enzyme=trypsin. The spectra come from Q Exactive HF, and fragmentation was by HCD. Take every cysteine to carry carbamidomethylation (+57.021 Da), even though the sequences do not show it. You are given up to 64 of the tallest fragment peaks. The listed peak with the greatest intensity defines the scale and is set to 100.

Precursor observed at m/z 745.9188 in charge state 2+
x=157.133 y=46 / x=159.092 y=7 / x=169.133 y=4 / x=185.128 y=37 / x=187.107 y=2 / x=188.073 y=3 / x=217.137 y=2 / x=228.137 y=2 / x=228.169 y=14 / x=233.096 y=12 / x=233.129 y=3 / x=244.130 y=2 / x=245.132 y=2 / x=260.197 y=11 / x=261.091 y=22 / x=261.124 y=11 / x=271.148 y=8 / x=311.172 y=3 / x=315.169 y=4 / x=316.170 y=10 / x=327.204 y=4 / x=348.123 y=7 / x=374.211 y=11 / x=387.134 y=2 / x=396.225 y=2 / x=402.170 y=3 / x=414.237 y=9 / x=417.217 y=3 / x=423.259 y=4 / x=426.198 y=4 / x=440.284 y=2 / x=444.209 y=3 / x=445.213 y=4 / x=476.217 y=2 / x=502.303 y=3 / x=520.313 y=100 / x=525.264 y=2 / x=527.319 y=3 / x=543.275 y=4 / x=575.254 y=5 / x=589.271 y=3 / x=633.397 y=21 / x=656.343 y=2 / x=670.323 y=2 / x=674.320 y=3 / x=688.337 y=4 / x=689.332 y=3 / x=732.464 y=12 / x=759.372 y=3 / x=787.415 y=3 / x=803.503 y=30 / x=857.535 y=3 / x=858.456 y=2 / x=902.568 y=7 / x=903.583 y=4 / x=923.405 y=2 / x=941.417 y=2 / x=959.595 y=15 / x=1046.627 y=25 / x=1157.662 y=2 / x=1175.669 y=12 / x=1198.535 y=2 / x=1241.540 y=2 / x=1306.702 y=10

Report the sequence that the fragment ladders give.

From precursor m/z 745.9188 and charge 2+, the neutral mass comes to 1489.823 Da.

Starting from water plus a proton (19.018), the y series reads from the C-terminus:
y2 260.197: +241.179 = a gap, perhaps K + L/I
y3 423.259: +163.062 = Y
y4 520.313: +97.054 = P
y5 633.397: +113.084 = L/I
y6 732.464: +99.067 = V
y7 803.503: +71.039 = A
y8 902.568: +99.065 = V
y9 959.595: +57.027 = G
y10 1046.627: +87.032 = S
y11 1175.669: +129.042 = E
y12 1306.702: +131.033 = M
From the last y ion to the whole peptide (MH+): 184.13 = a gap, perhaps A + L/I

Take a proton (1.007) as the start and read the b series from the N-terminus:
b2 185.128: +184.121 = a gap, perhaps A + L/I
b3 316.170: +131.042 = M
b4 445.213: +129.043 = E
b6 589.271: +144.058 = a gap, perhaps G + S
b7 688.337: +99.066 = V
b8 759.372: +71.035 = A

These steps get as far as <184.121>MESGVAVLPY<241.179>, leaving the gaps open. L = Leu or Ile.

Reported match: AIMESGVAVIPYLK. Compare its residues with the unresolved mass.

184.121 = AI (calculated 184.121)
241.179 = LK (calculated 241.179)
Its calculated mass is 1489.821 Da, and the precursor gives 1489.823.

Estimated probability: 99%
Ions assigned:
* 157.133 = a2+
* 185.128 = b2+
* 217.137 = internal IM-CO
* 233.096 = internal ME-CO
* 233.129 = internal PY-CO
* 244.130 = internal SGV
* 245.132 = internal IM
* 260.197 = y2+
* 261.091 = internal ME
* 261.124 = internal PY
* 315.169 = internal SGVA
* 316.170 = b3+
* 327.204 = internal GVAV
* 348.123 = internal MES
* 417.217 = a4+
* 423.259 = y3+
* 445.213 = b4+
* 502.303 = y4-H2O+
* 520.313 = y4+
* 589.271 = b6+
* 633.397 = y5+
* 670.323 = b7-H2O+
* 688.337 = b7+
* 732.464 = y6+
* 759.372 = b8+
* 803.503 = y7+
* 902.568 = y8+
* 959.595 = y9+
* 1046.627 = y10+
* 1157.662 = y11-H2O+
* 1175.669 = y11+
* 1306.702 = y12+